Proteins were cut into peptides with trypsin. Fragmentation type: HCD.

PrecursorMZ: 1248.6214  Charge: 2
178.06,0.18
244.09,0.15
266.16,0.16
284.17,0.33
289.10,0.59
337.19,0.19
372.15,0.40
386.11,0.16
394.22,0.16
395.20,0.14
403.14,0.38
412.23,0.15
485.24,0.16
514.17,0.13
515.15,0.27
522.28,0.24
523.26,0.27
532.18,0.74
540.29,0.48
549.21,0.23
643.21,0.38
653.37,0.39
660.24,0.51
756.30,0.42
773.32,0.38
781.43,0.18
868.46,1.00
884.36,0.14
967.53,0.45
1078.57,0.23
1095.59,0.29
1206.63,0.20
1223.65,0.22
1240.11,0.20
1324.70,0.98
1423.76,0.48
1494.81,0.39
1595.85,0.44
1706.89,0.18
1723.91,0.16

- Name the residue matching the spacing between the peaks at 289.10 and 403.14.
  Delta = 114.04; match: asparagine (N) (residue mass 114.04).

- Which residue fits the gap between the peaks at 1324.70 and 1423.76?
  The match is valine (V): gap 99.06, residue mass 99.07.

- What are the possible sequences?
  C[Carbamidomethyl]QNEQLQTAVTQQVSQIQQHK
Confidence: very high

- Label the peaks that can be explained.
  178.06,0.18 [?]
244.09,0.15 [int(NE)]
266.16,0.16 [y2-H2O]
284.17,0.33 [y2]
289.10,0.59 [b2]
337.19,0.19 [?]
372.15,0.40 [int(QNE)]
386.11,0.16 [b3-NH3]
394.22,0.16 [y3-H2O]
395.20,0.14 [y3-NH3]
403.14,0.38 [b3]
412.23,0.15 [y3]
485.24,0.16 [int(NEQL)]
514.17,0.13 [b4-H2O]
515.15,0.27 [b4-NH3]
522.28,0.24 [y4-H2O]
523.26,0.27 [y4-NH3]
532.18,0.74 [b4]
540.29,0.48 [y4]
549.21,0.23 [?]
643.21,0.38 [b5-NH3]
653.37,0.39 [y5]
660.24,0.51 [b5]
756.30,0.42 [b6-NH3]
773.32,0.38 [b6]
781.43,0.18 [y6]
868.46,1.00 [y7]
884.36,0.14 [b7-NH3]
967.53,0.45 [y8]
1078.57,0.23 [y9-NH3]
1095.59,0.29 [y9]
1206.63,0.20 [y10-NH3]
1223.65,0.22 [y10]
1240.11,0.20 [parent-NH3++]
1324.70,0.98 [y11]
1423.76,0.48 [y12]
1494.81,0.39 [y13]
1595.85,0.44 [y14]
1706.89,0.18 [y15-NH3]
1723.91,0.16 [y15]

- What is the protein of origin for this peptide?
  General vesicular transport factor p115 (USO1, O60763), residues 678 to 698.

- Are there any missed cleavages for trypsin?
  No.

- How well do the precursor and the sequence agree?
  With a calculated m/z of 1248.6166, the error comes to +3.8 ppm.

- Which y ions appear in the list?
  y2, y3, y4, y5, y6, y7, y8, y9, y10, y11, y12, y13, y14 and y15.